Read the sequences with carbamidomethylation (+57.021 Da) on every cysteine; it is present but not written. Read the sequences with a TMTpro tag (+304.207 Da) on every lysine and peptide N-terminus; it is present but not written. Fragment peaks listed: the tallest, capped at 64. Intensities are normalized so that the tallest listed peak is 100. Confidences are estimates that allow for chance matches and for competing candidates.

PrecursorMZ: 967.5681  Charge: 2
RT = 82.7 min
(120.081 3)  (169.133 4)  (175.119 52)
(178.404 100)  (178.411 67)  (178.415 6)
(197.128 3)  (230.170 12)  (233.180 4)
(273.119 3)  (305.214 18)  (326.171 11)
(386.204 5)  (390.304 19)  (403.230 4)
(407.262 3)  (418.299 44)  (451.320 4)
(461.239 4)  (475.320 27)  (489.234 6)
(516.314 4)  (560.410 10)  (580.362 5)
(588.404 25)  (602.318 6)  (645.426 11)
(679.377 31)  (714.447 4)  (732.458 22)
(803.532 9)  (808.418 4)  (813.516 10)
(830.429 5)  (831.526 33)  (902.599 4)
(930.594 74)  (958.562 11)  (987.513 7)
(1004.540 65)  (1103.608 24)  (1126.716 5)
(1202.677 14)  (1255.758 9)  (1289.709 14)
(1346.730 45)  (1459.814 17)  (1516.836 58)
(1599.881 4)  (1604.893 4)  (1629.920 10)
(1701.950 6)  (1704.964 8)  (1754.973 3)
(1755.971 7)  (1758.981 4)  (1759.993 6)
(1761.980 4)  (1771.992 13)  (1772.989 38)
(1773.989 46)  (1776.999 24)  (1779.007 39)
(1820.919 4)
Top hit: LGLGSVVPVEYLLDR
Conf.: 0.99
Mods: only the fixed ones | Theoretical neutral mass: 1933.1209 Da | Error: +0.4 ppm | Matched intensity: 62% | Bonds covered: 12 of 14 | Observed mass: 1933.122 Da
Ions assigned:
(120.081 3)(?)  (169.133 4)(internal VP-CO)  (175.119 52)(y1)
(178.404 100)(?)  (178.411 67)(?)  (178.415 6)(?)
(197.128 3)(internal VP)  (230.170 12)(?)  (233.180 4)(?)
(273.119 3)(y2-NH3)  (305.214 18)(whole tag)  (326.171 11)(internal PVE)
(386.204 5)(y3-NH3)  (390.304 19)(a1)  (403.230 4)(y3)
(407.262 3)(?)  (418.299 44)(b1)  (451.320 4)(?)
(461.239 4)(?)  (475.320 27)(b2)  (489.234 6)(internal PVEY)
(516.314 4)(y4)  (560.410 10)(a3)  (580.362 5)(?)
(588.404 25)(b3)  (602.318 6)(internal PVEYL)  (645.426 11)(b4)
(679.377 31)(y5)  (714.447 4)(b5-H2O)  (732.458 22)(b5)
(803.532 9)(a6)  (808.418 4)(y6)  (813.516 10)(b6-H2O)
(830.429 5)(?)  (831.526 33)(b6)  (902.599 4)(a7)
(930.594 74)(b7)  (958.562 11)(prec-H2O^2+)  (987.513 7)(y8-NH3)
(1004.540 65)(y8)  (1103.608 24)(y9)  (1126.716 5)(b9)
(1202.677 14)(y10)  (1255.758 9)(b10)  (1289.709 14)(y11)
(1346.730 45)(y12)  (1459.814 17)(y13)  (1516.836 58)(y14)
(1599.881 4)(?)  (1604.893 4)(?)  (1629.920 10)(?)
(1701.950 6)(?)  (1704.964 8)(?)  (1754.973 3)(?)
(1755.971 7)(?)  (1758.981 4)(?)  (1759.993 6)(?)
(1761.980 4)(?)  (1771.992 13)(?)  (1772.989 38)(?)
(1773.989 46)(?)  (1776.999 24)(?)  (1779.007 39)(?)
(1820.919 4)(?)

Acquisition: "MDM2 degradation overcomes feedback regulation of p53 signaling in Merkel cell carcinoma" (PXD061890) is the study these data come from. The biological source of the sample is Homo sapiens. Peptides were generated by digestion with trypsin. The spectra come from Orbitrap Fusion Lumos, and fragmentation was by HCD.